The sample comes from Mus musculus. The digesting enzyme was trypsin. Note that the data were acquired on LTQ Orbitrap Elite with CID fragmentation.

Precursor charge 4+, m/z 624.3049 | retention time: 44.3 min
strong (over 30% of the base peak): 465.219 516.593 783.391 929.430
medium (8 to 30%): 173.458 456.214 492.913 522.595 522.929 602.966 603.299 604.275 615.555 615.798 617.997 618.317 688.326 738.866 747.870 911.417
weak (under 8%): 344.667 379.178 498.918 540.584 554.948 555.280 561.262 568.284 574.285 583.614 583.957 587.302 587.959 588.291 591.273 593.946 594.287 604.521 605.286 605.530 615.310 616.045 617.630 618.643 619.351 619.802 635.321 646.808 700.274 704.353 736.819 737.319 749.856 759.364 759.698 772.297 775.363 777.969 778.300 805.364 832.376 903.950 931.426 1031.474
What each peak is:
- y5, 591.273
- y6 +P, 688.326
- y6^2, 344.667
- y7 +S, 775.363
- y8 +G, 832.376
- y9 +P, 929.430
- y9^2, 465.219
- b16^2, 704.353
- b17^2 +S, 747.870
- b17^3, 498.918
- b18^2 +A, 783.391
- b18^3, 522.595
- b19^3 +P, 554.948
- b21^2 +GS, 903.950
- b21^3, 602.966
- b22^3 +P, 635.321
- y7-H2O^2, 379.178
- y9-H2O, 911.417
- y9-H2O^2, 456.214
- b13-NH3^2, 603.299
- b17-H2O^2, 738.866
- precursor-H2O^4, 619.802
- b18^3 M+1, 522.929
- b19^3 M+1, 555.280
Shortlist:
* GGALREERPGAAGGGASAPGSPDETAR: 0.90
Modified residues: none | Chemical formula: C100H164N36O39 | Calculated monoisotopic mass: 2493.1956 Da | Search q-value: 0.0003 | Protein: Protocadherin-8 (Pcdh8, Q7TSK3) | Residues: 782-808 | Species: Mus musculus | Neutral mass: 2493.190 Da | Order taken from the database: G1-A16, D23-R27